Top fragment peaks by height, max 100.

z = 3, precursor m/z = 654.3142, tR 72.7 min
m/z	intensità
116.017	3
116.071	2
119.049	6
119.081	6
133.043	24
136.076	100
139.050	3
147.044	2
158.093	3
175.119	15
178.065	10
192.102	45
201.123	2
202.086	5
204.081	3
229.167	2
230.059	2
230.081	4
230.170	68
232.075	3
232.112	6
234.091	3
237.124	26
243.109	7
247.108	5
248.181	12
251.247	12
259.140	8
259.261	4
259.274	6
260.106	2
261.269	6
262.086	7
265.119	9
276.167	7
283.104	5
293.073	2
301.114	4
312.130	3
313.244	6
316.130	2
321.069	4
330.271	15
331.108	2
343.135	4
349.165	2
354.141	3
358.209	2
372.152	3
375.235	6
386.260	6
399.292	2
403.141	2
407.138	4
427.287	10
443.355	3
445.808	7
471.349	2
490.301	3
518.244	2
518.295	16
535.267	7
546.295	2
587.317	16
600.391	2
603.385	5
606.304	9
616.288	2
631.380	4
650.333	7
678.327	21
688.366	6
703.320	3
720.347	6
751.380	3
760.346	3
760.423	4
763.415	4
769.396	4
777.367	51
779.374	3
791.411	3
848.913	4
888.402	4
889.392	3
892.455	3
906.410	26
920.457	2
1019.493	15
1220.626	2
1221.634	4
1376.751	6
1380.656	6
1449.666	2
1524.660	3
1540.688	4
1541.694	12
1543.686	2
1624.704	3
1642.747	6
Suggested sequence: YTC[Carbamidomethyl]C[Carbamidomethyl]K[TMT6plex]LEGNAC[Carbamidomethyl]VTR
ID confidence: 99%
Molecular formula: C77[13C]4H134N23[15N]O26S3 | Calculated mass: 1959.9168 Da | Error: +2.0 ppm | Share of listed intensity explained: 65% | Bond coverage: 11 of 13 | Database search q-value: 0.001 | Residues the ladder does not order: Y1-T2
Peak identities:
m/z 136.076: imm Y
m/z 230.170: intact tag
m/z 777.367: y7
m/z 237.124: a2
m/z 906.410: y8
m/z 133.043: imm C(cam)
m/z 678.327: internal C[Carbamidomethyl]C[Carbamidomethyl]K[TMT6plex]
m/z 518.295: internal C[Carbamidomethyl]K[TMT6plex]
m/z 1019.493: y9
m/z 175.119: y1
m/z 606.304: y5
m/z 265.119: b2
m/z 259.140: y2-NH3
m/z 535.267: y4
m/z 262.086: internal TC[Carbamidomethyl]
m/z 276.167: y2
m/z 243.109: internal GNA
m/z 720.347: y6
m/z 1376.751: y10
m/z 232.112: internal C[Carbamidomethyl]V-CO
m/z 375.235: y3
m/z 247.108: b2-H2O
m/z 283.104: internal EGN-H2O
m/z 888.402: y8-H2O
m/z 321.069: internal C[Carbamidomethyl]C[Carbamidomethyl]
m/z 631.380: internal C[Carbamidomethyl]K[TMT6plex]L
m/z 848.913: y12++
m/z 760.423: internal C[Carbamidomethyl]K[TMT6plex]LE
m/z 407.138: b3-H2O
m/z 301.114: internal EGN
m/z 232.075: internal AC[Carbamidomethyl]
m/z 158.093: y1-NH3
m/z 791.411: internal C[Carbamidomethyl]C[Carbamidomethyl]K[TMT6plex]L
m/z 779.374: internal TC[Carbamidomethyl]C[Carbamidomethyl]K[TMT6plex]
m/z 703.320: y6-NH3
m/z 889.392: y8-NH3
m/z 443.355: internal K[TMT6plex]L-CO
m/z 204.081: internal AC[Carbamidomethyl]-CO
m/z 234.091: internal TC[Carbamidomethyl]-CO
m/z 372.152: internal EGNA
m/z 760.346: y7-NH3
m/z 490.301: internal C[Carbamidomethyl]K[TMT6plex]-CO
m/z 471.349: internal K[TMT6plex]L
m/z 201.123: internal VT
m/z 518.244: y4-NH3
m/z 293.073: internal C[Carbamidomethyl]C[Carbamidomethyl]-CO
m/z 358.209: y3-NH3
m/z 260.106: internal C[Carbamidomethyl]V
m/z 403.141: internal GNAC[Carbamidomethyl]
m/z 600.391: internal K[TMT6plex]LE

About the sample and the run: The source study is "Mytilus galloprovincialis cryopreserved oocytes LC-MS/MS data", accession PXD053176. Sample organism: Mytilus galloprovincialis. Recorded for this sample: material: oocytes; multiplexed conditions: seawater control, DMSO 1.5 M, ethylene glycol 1.5 M, each cryoprotectant with flash freezing or monitored slow freezing; fraction: 8. Digestion protease: trypsin. Mass spectrometer: LTQ Orbitrap Elite.